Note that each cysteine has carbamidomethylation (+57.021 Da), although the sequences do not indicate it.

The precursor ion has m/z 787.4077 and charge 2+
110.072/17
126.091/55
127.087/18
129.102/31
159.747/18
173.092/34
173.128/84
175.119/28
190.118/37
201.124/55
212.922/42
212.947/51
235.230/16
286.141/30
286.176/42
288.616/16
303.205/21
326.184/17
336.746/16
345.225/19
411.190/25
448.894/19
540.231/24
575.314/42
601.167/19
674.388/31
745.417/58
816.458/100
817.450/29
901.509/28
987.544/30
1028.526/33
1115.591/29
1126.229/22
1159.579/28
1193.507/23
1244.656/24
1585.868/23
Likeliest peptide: SLEEEK[Acetyl]AAVTEAVR 0.99
Mods: acetylation on K6
Chemical formula: C66H112N18O26
Theoretical neutral mass: 1572.7995 Da
Error: +0.8 ppm
Intensity explained: 42%
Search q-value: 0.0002
From protein: Serine--tRNA ligase, mitochondrial (SARS2, Q9NP81)
Protein positions: 105-118
Species: Homo sapiens
Measured neutral mass: 1572.801 Da
Order not shown by the fragments: S1-L2, E5-K6, T10-E11, A12-V13
Interpreted peaks: imm. K(ac)-NH3 at 126.091, a2 at 173.128, y1 at 175.119, b2 at 201.124, y3 at 345.225, y5 at 575.314, y6 at 674.388, y7 at 745.417, y8 at 816.458, y10 at 1115.591, y11 at 1244.656

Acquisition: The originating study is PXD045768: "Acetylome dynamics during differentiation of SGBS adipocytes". The sample derives from Homo sapiens. Conditions of this sample: strain: SGBS; material: differentiating adipocytes (cells); treatment: adipogenic differentiation; extract: acetyl-lysine immunoaffinity enriched peptides. Digestion protease: trypsin. The measurements were made on Q Exactive HF.